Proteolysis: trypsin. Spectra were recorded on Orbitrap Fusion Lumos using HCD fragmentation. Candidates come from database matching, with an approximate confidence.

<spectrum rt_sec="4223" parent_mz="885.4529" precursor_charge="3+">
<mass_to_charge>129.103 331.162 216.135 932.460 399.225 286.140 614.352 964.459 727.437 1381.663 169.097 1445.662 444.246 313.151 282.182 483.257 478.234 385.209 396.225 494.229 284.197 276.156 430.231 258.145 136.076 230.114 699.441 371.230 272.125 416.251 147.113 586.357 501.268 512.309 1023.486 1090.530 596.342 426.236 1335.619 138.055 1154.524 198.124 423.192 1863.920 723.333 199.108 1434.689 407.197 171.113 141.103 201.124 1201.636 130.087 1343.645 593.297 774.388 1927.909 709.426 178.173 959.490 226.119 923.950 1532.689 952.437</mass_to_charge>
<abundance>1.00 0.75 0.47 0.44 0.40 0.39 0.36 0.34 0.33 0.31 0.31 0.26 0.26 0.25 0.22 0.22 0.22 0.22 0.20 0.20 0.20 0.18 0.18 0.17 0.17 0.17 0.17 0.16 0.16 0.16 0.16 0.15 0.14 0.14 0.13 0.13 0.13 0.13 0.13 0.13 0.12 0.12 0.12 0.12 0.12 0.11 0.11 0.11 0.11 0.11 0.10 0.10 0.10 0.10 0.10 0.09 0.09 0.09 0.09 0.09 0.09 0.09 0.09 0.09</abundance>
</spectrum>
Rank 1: SKDIGLIPAINSPGHMDAMLVAM[Oxidation]EK
Assignment confidence: 0.65
Alternatives: SKDIGLIPAINSPGHMDAM[Oxidation]LVAMEK (confidence 0.30)
Explained peaks (best match): {"y1 +K": 147.113, "y2 +E": 276.156, "y3 +M[Oxidation]": 423.192, "y4 +A": 494.229, "y5 +V": 593.297, "y9": 1023.486, "y10 +M": 1154.524, "y13 +PGH": 1445.662, "y13^2+": 723.333, "y14 +S": 1532.689, "y18": 1927.909, "y18^2+": 964.459, "b2 +SK": 216.135, "b3 +D": 331.162, "b4 +I": 444.246, "b5 +G": 501.268, "b6 +L": 614.352, "b7 +I": 727.437, "y1-H2O": 129.103, "y1-NH3": 130.087, "y2-H2O": 258.145, "y4-CH4SO": 430.231, "y9-CH4SO": 959.490, "y10-CH4SO": 1090.530, "y13-CH4SO": 1381.663, "y18-CH4SO": 1863.920, "y18-CH4SO^2+": 932.460, "b2-H2O": 198.124, "b2-NH3": 199.108, "b3-H2O": 313.151, "b4-H2O": 426.236, "b5-H2O": 483.257, "b6-H2O": 596.342, "b7-H2O": 709.426, "a4": 416.251, "a6": 586.357, "a7": 699.441, "int. PA-CO": 141.103, "int. PA": 169.097, "int. IG": 171.113, "int. IPA": 282.182, "int. IGL": 284.197, "int. DIG": 286.140, "int. PAIN": 396.225, "int. DIGL": 399.225}